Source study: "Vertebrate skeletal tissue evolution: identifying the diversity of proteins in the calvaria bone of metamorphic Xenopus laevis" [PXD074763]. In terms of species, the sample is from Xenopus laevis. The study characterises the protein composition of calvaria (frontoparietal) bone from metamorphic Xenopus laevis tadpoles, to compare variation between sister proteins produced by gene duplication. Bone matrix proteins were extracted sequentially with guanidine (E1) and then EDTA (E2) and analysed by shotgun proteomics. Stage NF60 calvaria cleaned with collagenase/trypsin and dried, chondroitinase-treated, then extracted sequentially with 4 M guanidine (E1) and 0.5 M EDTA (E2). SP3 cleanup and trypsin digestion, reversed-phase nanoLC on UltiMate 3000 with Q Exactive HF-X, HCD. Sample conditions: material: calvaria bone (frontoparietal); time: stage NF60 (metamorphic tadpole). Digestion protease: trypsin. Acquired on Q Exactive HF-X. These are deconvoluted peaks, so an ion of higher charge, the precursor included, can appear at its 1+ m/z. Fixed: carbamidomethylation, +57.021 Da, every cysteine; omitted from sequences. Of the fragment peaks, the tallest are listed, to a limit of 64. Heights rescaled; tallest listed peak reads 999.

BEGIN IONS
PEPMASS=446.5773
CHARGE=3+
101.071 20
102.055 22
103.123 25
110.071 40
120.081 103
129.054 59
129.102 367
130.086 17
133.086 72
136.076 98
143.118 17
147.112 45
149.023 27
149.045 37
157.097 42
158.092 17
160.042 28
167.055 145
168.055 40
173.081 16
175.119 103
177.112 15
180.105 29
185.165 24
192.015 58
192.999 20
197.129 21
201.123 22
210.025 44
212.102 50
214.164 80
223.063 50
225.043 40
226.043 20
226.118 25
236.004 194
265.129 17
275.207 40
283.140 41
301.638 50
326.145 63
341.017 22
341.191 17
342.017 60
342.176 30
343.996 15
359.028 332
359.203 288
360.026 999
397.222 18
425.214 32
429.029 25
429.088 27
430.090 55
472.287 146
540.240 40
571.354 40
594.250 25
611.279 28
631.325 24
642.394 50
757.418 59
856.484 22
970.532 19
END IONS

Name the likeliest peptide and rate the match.
GVPNNVDAVLPSR
ID confidence: 99%

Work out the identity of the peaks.
* 129.102 = a2
* 359.203 = y3
* 472.287 = y4
* 175.119 = y1
* 326.145 = PNN internal
* 757.418 = y7
* 642.394 = y6
* 157.097 = b2
* 540.240 = PNNVD internal
* 571.354 = y5
* 425.214 = VPNN internal
* 342.176 = y3-NH3
* 180.105 = y3++
* 611.279 = PNNVDA internal
* 856.484 = y8
* 970.532 = y9
* 158.092 = y1-NH3
* 341.191 = y3-H2O